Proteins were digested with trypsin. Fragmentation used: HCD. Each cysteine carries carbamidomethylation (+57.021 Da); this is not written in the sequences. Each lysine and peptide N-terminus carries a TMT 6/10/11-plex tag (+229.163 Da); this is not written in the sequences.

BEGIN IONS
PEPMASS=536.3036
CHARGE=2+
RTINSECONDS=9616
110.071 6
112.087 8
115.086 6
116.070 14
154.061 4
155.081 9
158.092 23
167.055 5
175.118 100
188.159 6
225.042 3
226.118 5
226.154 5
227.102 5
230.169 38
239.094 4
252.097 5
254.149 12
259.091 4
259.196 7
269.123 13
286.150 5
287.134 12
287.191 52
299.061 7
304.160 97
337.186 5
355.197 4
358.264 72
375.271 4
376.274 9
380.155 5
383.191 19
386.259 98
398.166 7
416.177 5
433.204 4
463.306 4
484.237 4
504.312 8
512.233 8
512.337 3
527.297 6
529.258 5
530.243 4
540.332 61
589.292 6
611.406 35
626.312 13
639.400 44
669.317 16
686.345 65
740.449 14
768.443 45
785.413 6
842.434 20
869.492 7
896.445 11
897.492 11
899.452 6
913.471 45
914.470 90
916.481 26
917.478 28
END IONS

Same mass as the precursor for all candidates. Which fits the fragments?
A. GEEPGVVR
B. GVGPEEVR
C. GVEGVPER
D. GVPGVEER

Option: D; peptide: GVPGVEER.

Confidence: high
Peak annotations: 175.12 (y1), 386.26 (b2), 304.16 (y2), 358.26 (a2), 686.35 (y6), 540.33 (b4), 287.19 (b1), 768.44 (b6), 639.40 (b5), 230.17 (whole tag), 611.41 (a5), 158.09 (y1-NH3), 383.19 (int(PGVE)), 669.32 (y6-NH3), 740.45 (a6), 254.15 (int(VPG)), 287.13 (y2-NH3), 897.49 (b7), 155.08 (int(PG)), 112.09 (immonium R-NH3), 512.23 (int(PGVEE)), 869.49 (a7), 259.20 (a1), 589.29 (y5), 785.41 (y7), 527.30 (parent-H2O²⁺), 416.18 (y3-NH3), 286.15 (y2-H2O), 259.09 (int(EE)), 433.20 (y3), 512.34 (a4)